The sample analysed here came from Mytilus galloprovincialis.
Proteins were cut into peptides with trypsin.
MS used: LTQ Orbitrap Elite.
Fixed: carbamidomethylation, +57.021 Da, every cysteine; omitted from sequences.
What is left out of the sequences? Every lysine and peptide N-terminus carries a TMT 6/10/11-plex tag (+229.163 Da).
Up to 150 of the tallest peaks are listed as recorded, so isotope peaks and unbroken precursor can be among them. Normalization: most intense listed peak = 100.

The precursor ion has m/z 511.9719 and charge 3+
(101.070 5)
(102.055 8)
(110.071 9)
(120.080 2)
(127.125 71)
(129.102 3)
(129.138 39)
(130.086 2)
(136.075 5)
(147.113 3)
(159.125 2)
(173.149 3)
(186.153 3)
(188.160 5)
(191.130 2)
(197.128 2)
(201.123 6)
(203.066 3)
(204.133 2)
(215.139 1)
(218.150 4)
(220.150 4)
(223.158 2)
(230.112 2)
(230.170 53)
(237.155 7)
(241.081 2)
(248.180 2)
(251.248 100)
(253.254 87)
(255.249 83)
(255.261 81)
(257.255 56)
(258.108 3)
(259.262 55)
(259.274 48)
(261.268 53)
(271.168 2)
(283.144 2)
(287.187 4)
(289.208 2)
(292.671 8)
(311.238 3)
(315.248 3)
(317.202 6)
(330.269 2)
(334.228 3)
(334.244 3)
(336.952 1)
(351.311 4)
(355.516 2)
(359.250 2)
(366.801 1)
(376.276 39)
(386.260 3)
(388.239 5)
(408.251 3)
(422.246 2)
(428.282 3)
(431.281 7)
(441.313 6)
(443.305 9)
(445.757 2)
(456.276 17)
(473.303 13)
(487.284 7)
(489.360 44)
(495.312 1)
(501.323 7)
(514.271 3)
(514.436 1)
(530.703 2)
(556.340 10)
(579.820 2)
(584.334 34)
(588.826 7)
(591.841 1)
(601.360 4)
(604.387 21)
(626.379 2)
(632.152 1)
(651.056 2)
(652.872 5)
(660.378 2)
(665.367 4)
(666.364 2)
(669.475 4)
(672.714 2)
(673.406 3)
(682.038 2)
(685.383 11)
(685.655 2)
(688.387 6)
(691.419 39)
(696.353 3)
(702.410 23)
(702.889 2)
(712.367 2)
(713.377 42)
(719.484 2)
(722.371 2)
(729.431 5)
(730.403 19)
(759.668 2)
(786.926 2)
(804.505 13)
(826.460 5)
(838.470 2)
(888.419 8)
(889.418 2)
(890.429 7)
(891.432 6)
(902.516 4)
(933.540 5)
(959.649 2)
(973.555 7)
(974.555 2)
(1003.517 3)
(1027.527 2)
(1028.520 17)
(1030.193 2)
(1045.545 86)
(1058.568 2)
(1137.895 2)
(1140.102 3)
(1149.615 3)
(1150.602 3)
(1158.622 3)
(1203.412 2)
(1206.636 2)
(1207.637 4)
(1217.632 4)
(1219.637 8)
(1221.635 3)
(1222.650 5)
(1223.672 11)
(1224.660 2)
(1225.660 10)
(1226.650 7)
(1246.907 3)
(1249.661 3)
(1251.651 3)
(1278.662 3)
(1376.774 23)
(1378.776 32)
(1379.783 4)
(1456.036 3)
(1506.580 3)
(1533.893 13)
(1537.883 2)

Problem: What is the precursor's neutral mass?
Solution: Subtract 1.00728 from the m/z and multiply the result by 3: 1532.894 Da.

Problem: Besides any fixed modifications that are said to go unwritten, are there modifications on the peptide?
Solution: None.

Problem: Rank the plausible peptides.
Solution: SRQELSDLK
Match probability: 0.99

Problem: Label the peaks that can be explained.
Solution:
  376.276 y(1)
  489.360 y(2)
  604.387 y(3)
  691.419 y(4)
  804.505 y(5)
  933.540 y(6)
  317.202 b(1)
  473.303 b(2)
  237.155 b(2)^2+
  601.360 b(3)
  730.403 b(4)
  422.246 b(5)^2+
  1045.545 b(7)
  1158.622 b(8)
  579.820 b(8)^2+
  359.250 y(1)-NH3
  673.406 y(4)-H2O
  456.276 b(2)-NH3
  584.334 b(3)-NH3
  292.671 b(3)-NH3^2+
  713.377 b(4)-NH3
  826.460 b(5)-NH3
  1027.527 b(7)-H2O
  1028.520 b(7)-NH3
  514.271 b(7)-H2O^2+
  289.208 a(1)
  702.410 a(4)
  1533.893 precursor
  101.070 immonium Q
  102.055 immonium E
  230.170 intact tag
  127.125 reporter ion
  129.138 reporter ion

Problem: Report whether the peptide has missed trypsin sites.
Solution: missed=1; after R2.

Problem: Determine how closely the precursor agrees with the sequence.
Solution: Error in ppm: +0.7 (calculated m/z 511.9715).

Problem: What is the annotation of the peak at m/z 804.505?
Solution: m/z 804.505: y(5), the last 5 residues (LSDLK), charge 1+.